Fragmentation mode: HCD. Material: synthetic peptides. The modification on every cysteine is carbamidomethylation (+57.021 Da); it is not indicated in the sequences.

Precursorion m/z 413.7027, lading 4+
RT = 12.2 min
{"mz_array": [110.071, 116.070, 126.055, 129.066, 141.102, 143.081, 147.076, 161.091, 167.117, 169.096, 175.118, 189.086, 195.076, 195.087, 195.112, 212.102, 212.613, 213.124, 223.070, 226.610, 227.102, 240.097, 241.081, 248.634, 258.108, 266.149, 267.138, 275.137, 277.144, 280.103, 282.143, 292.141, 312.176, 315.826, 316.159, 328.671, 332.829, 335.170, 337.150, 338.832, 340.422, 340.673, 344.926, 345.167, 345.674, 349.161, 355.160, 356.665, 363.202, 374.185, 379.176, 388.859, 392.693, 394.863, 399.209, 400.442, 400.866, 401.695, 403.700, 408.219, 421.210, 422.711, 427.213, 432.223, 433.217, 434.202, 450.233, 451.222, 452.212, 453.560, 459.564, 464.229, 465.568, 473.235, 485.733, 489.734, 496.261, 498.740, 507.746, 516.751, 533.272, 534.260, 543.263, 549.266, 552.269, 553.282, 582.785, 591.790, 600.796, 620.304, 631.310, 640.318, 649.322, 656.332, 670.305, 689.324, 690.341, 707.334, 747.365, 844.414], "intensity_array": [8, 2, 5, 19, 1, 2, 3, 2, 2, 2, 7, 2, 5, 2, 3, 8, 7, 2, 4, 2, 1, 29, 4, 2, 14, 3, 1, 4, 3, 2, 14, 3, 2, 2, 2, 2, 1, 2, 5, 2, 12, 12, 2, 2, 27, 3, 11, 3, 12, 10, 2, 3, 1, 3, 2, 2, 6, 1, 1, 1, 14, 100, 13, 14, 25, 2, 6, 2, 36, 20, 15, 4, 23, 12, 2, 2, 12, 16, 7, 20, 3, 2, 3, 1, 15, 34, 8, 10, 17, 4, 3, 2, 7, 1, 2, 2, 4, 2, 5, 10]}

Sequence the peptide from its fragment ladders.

For precursor m/z 413.7027 and charge 4+: neutral mass 1650.782 Da.

Series: y; read from: C-terminus; start: water plus a proton (19.018):
y1 175.118: +156.100 = R
y2 312.176: +137.058 = H
y3 399.209: +87.033 = S
y4 496.261: +97.052 = P
y5 553.282: +57.021 = G
y6 690.341: +137.059 = H
y7 747.365: +57.024 = G
y8 844.414: +97.049 = P
MH+ - last y ion: 807.37 = a gap (residues unknown)

b ladder from the N-terminus, baseline proton = 1.007:
b2 258.108: +257.101 = maybe A + W, or C(+57.02) + P, or E + Q; order not shown
b3 355.160: +97.052 = P
b4 452.212: +97.052 = P
b5 549.266: +97.054 = P
b6 620.304: +71.038 = A
b7 707.334: +87.030 = S

From b 707.334, y 844.414 and the neutral mass: 101.05 = T

Reading, N- to C-terminus: <257.101>PPPASTPGHGPSHR (unresolved stretches are given as masses).

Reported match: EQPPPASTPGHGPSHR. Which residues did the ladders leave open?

257.101: EQ, 257.101 by calculation
The peptide's calculated mass is 1650.786 Da.

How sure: almost certain
Matched peaks:
110.071 Imm-H
141.102 internal PA-CO
161.091 internal ST-CO
167.117 internal PP-CO
169.096 internal PA
175.118 y1
189.086 internal ST
195.087 internal GH
195.112 internal PP
240.097 b2-H2O
241.081 b2-NH3
248.634 y4++
258.108 b2
266.149 internal PPA
277.144 y5++
282.143 y8+++
292.141 internal PGH
312.176 y2
315.826 y9+++
316.159 y9+++ iso1
337.150 b3-H2O
345.674 y6++
349.161 internal PGHG
355.160 b3
363.202 internal PPPA
374.185 y7++
399.209 y3
400.866 y12+++
422.711 y8++
433.217 y13+++
434.202 b4-H2O
450.233 internal PPPAS
452.212 b4
464.229 y9-H2O++
465.568 y14+++
473.235 y9++
496.261 y4
507.746 y10-H2O++
516.751 y10++
543.263 y11-H2O++
549.266 b5
552.269 y11++
553.282 y5
591.790 y12-H2O++
600.796 y12++
620.304 b6
640.318 y13-H2O++
649.322 y13++
689.324 b7-H2O
690.341 y6
707.334 b7
747.365 y7
844.414 y8